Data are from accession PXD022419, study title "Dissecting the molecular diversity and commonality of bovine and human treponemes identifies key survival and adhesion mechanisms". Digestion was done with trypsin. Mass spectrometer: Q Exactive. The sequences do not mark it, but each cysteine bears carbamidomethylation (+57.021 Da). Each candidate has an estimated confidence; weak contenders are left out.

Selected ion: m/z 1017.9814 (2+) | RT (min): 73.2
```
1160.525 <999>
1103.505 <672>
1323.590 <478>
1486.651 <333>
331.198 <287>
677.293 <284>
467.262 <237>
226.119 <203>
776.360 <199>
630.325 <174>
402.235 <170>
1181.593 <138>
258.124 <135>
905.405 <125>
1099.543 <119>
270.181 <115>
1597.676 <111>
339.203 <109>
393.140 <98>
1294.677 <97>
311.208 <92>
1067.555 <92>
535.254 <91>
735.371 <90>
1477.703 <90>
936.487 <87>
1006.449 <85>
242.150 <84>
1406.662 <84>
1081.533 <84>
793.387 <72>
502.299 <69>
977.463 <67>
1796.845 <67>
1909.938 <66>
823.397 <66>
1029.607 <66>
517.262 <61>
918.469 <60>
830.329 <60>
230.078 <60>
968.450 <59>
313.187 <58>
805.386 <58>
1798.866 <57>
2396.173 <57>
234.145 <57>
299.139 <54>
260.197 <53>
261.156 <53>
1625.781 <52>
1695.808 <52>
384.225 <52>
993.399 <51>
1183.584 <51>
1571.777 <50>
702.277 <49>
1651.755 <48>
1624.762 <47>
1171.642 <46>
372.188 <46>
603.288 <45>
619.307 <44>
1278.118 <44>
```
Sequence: NDYANYLNGMYTILQNK (very likely)
Modifications: none | Calculated monoisotopic mass: 2033.9517 Da | Precursor mass error: -1.7 ppm | Explained intensity: 10% | Cleavages seen: 8 of 16 | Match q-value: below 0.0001 | From protein: Galactokinase (galK, A0A0B7GUW5)
Assignments:
230.078	b2
261.156	y2
372.188	y3-NH3
393.140	b3
502.299	y4
1067.555	y9
1181.593	y10
1294.677	y11
1571.777	y13
1625.781	y14-NH3